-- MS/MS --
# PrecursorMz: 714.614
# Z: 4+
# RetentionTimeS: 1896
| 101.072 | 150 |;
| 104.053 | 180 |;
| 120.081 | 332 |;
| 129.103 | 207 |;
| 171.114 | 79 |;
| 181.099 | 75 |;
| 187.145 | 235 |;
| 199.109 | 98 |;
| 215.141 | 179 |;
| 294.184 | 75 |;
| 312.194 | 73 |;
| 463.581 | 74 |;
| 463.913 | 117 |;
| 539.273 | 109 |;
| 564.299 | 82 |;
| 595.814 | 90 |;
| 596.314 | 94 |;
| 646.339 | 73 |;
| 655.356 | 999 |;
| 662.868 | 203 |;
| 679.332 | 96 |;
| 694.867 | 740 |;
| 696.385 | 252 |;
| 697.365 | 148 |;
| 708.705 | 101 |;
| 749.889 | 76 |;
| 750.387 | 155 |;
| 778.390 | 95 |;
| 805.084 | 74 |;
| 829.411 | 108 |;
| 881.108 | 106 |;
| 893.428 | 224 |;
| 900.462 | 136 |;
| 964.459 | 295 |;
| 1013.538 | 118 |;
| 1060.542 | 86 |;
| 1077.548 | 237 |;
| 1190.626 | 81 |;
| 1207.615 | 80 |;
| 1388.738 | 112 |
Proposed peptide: LTNNGLDKGFFMQPTILADVDNKM(ox)R as its M+1 isotope
Certainty: 75%
Lower-ranked matches: LTNNGLDKGFFMQ(deam)PTILADVDNKM(ox)R 10%
The 1 Da shift has two readings: isotope or deamidation.
Matched peaks (best match): 564.299 is y(4), 679.332 is y(5), 778.390 is y(6), 893.428 is y(7), 964.459 is y(8), 1077.548 is y(9), 539.273 is y(9)++, 1190.626 is y(10), 595.814 is y(10)++, 646.339 is y(11)++, 1388.738 is y(12), 694.867 is y(12)++, 463.581 is y(12)+++, 215.141 is b(2), 1060.542 is b(10), 1207.615 is b(11), 900.462 is y(8)-CH4SO, 1013.538 is y(9)-CH4SO, 662.868 is y(12)-CH4SO++, 749.889 is y(13)-H2O++, 750.387 is y(13)-NH3++, 596.314 is b(6)-NH3, 187.145 is a(2), 171.114 is GL internal, 181.099 is PT-H2O internal, 199.109 is PT internal, 294.184 is PTI-H2O internal, 312.194 is PTI internal, 101.072 is imm. Q, 104.053 is imm. M, 120.081 is imm. F, 463.913 is y(12)+++ iso1

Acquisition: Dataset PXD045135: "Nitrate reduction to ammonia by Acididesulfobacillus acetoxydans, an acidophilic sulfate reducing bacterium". Species sampled: Acididesulfobacillus acetoxydans. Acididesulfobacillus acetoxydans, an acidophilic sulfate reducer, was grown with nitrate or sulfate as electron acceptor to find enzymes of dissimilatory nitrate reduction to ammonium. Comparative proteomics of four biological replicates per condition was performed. Experimental condition: strain: DSM 29876; material: cells; medium: anoxic basal medium with glycerol and yeast extract; time: mid-exponential phase; treatment: sulfate as electron acceptor (20 mM sulfate). Cleavage enzyme: trypsin. For these measurements the instrument was Orbitrap Exploris 480 and fragmentation was done by HCD.